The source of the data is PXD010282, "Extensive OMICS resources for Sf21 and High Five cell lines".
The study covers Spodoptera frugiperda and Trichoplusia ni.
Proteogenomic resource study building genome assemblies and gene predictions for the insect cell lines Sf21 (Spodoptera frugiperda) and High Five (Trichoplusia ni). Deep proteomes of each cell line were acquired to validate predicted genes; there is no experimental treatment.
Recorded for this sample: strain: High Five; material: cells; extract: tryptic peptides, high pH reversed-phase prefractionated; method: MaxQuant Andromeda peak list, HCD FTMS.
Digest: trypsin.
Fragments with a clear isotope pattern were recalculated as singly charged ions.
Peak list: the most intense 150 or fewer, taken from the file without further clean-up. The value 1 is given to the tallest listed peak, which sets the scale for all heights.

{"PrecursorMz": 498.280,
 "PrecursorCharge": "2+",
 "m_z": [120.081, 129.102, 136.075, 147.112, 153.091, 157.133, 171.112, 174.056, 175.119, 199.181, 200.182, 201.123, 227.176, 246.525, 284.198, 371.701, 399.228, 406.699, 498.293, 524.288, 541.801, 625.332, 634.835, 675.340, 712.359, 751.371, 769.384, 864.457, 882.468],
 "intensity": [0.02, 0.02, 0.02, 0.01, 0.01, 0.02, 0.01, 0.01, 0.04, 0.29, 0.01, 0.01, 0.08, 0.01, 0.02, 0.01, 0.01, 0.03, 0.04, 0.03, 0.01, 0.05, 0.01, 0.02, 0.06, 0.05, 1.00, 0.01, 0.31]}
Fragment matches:
immonium F: 120.08
internal LG: 171.11
y(1): 175.12
a(2): 199.18
a(2) isotope: 200.18
b(2): 227.18
b(3): 284.20
y(4): 524.29
y(5): 625.33
y(6): 712.36
y(7)-H2O: 751.37
y(7): 769.38
y(8)-H2O: 864.46
y(8): 882.47
Candidates: {"ILGSTFTTR": "99%"}
Mods: none | Molecular formula: C44H74N12O14 | Calculated mass: 994.5447 Da | Bond coverage: 6 of 8 | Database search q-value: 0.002 | Neutral mass: 994.545 Da